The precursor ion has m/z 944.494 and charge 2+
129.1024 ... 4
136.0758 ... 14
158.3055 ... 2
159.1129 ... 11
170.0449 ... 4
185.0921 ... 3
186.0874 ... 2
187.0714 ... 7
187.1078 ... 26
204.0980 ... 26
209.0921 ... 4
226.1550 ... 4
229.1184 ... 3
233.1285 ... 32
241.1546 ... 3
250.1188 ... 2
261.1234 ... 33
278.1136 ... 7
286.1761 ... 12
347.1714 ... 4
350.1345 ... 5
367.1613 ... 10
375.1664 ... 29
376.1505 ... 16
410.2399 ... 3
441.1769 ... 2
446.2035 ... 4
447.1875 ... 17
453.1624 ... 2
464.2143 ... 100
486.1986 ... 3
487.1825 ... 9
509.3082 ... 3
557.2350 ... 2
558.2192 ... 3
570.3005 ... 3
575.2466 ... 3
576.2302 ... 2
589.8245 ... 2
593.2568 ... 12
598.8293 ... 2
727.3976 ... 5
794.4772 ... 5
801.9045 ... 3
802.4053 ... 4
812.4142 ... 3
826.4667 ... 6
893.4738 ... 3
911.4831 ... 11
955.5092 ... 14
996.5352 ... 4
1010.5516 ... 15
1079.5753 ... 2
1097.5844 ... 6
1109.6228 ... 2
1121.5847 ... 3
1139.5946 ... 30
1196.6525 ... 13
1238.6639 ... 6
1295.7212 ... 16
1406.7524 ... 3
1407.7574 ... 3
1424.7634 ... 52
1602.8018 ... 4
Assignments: {"204.0980": "y(2) +NA", "367.1613": "y(3) +Y", "464.2143": "y(4) +P", "593.2568": "y(5) +E", "1602.8018": "y(15)", "801.9045": "y(15) 2+", "187.1078": "b(2) +SV", "286.1761": "b(3) +V", "794.4772": "b(8)", "996.5352": "b(10) +SD", "1097.5844": "b(11) +T", "1196.6525": "b(12) +V", "598.8293": "b(12) 2+", "1295.7212": "b(13) +V", "1424.7634": "b(14) +E", "186.0874": "y(2)-H2O", "187.0714": "y(2)-NH3", "350.1345": "y(3)-NH3", "446.2035": "y(4)-H2O", "447.1875": "y(4)-NH3", "575.2466": "y(5)-H2O", "576.2302": "y(5)-NH3", "1079.5753": "b(11)-H2O", "589.8245": "b(12)-H2O 2+", "1406.7524": "b(14)-H2O", "159.1129": "a(2)", "185.0921": "internal-PS", "226.1550": "internal-PK", "229.1184": "internal-VE", "233.1285": "internal-PY-CO", "250.1188": "internal-YN-CO", "261.1234": "internal-PY", "278.1136": "internal-YN", "375.1664": "internal-PYN", "410.2399": "internal-PSPK", "509.3082": "internal-PSPKV", "136.0758": "immonium Y", "802.4053": "y(15) 2+ 13C", "1407.7574": "b(14)-H2O 13C"}
Likeliest peptide: SVVPSPKVSDTVVEPYNA [0.99]
PTMs: none
Elemental formula: C84H134N20O29
Monoisotopic mass: 1886.9626 Da
Matched intensity: 75%
Cleavages seen: 10 of 17
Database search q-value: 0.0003
Residues whose order the peaks leave open: S1-V2, P4-V8, S9-D10, N17-A18

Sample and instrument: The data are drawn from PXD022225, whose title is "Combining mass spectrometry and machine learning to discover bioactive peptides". The sample analysed here came from Mus musculus. Recorded for this sample: material: brain; strain: C57BL/KS; genotype: Lepr db/+; health: lean control; time: age 15 weeks. Proteolytic digestion was not part of the sample preparation. Fragmentation was carried out by HCD.